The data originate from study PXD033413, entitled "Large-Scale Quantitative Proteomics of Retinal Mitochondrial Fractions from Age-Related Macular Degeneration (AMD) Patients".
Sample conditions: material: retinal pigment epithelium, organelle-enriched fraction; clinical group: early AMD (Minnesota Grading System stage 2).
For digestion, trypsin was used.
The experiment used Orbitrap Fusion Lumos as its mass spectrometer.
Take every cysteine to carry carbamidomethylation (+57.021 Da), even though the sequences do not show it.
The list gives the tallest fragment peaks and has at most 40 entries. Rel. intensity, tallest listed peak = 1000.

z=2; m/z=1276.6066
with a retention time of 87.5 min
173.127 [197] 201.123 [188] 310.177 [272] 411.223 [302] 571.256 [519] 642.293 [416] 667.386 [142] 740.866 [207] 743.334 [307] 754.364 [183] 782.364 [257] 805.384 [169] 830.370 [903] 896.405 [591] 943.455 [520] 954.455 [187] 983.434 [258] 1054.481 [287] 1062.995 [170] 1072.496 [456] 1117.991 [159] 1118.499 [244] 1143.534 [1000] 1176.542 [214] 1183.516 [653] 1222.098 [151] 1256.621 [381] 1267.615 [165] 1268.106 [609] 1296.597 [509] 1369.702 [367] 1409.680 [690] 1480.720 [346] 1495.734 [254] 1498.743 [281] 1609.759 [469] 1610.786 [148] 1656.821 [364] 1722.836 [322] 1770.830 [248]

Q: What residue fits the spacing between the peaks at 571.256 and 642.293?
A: The spacing comes out at 71.037. That corresponds to alanine (A), residue mass 71.037.

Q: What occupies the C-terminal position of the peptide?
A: Residue: lysine (K).

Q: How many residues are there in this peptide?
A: The peptide is 23 residues long.

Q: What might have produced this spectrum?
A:
1. SIVQGCHNSAELIAEISTACTYK	firm, 99%

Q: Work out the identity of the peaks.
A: a2 = 173.13, b2 = 201.12, y2 = 310.18, y3 = 411.22, y4 = 571.26, y5 = 642.29, b14(2+) = 740.87, y6 = 743.33, a7 = 754.36, b7 = 782.36, b15(2+) = 805.38, y7 = 830.37, b8 = 896.41, y8 = 943.46, y17(2+) = 954.46, b9 = 983.43, b10 = 1054.48, y19(2+) = 1063.00, y9 = 1072.50, y20-NH3(2+) = 1118.50, y10 = 1143.53, y21(2+) = 1176.54, b11 = 1183.52, y11 = 1256.62, parent-H2O(2+) = 1267.62, parent-NH3(2+) = 1268.11, b12 = 1296.60, y12 = 1369.70, b13 = 1409.68, b14 = 1480.72, y13 = 1498.74, b15 = 1609.76, y15 = 1656.82, b16 = 1722.84

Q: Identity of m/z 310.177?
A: The ion at m/z 310.177 is y2, corresponding to the last 2 residues (YK), charge 1+.

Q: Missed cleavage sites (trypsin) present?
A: It has none.

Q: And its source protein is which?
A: Beta-1-syntrophin (SNTB1, Q13884), residues 427 to 449.